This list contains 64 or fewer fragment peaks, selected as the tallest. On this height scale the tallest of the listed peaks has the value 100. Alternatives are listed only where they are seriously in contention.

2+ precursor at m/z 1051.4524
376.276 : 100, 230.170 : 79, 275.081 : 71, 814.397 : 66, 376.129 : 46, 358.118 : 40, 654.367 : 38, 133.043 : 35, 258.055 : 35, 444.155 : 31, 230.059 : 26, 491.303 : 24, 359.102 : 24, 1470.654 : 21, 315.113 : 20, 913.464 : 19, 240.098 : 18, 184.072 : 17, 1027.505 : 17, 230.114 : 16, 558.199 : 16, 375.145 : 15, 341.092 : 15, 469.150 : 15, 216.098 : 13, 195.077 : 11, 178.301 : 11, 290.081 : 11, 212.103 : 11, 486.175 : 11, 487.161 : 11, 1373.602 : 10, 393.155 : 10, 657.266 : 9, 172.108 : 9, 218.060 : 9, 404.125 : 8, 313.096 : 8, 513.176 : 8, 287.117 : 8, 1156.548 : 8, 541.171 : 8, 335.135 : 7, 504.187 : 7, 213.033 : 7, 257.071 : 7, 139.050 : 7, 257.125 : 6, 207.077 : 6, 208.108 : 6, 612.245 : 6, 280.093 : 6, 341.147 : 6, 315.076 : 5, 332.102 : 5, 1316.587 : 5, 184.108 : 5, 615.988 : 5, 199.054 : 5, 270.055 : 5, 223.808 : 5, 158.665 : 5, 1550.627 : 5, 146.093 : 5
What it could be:
1. C(cam)NTQQPGC(cam)ENVC(cam)YDK(tmt) [high]
Modified residues: carbamidomethylation on C1, carbamidomethylation on C8, carbamidomethylation on C12 and a TMT 6/10/11-plex tag on K15 | Precursor mass error: +1.7 ppm | Share of listed intensity explained: 74% | Bonds covered: 13 of 14 | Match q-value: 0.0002 | Taxon: Mus musculus | Neutral mass: 2100.890 Da | Order not fixed by the main ion series: C1-N2
Ion assignments:
376.276 y1
230.170 tag ion
275.081 b2
814.397 y4
376.129 b3
358.118 b3-H2O
654.367 y3
133.043 a1
258.055 b2-NH3
444.155 internal-PGC(cam)E
491.303 y2
359.102 b3-NH3
1470.654 y10
315.113 internal-PGC(cam)
913.464 y5
1027.505 y6
230.114 internal-TQ
558.199 internal-PGC(cam)EN
216.098 internal-NT
290.081 internal-C(cam)E
212.103 internal-TQ-H2O
486.175 b4-H2O
487.161 b4-NH3
1373.602 y9
657.266 internal-PGC(cam)ENV
218.060 internal-GC(cam)
404.125 internal-C(cam)EN
1156.548 y7
504.187 b4
257.071 b2-H2O
257.125 internal-QQ
1316.587 y8

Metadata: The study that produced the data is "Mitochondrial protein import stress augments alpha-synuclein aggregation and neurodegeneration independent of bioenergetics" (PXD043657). Sample species: Mus musculus. The sample: material: spinal cord, Triton X-100 insoluble fraction; extract: 0.5% Triton X-100 insoluble fraction. Digestion was done with trypsin. Instrument = Orbitrap Fusion Lumos.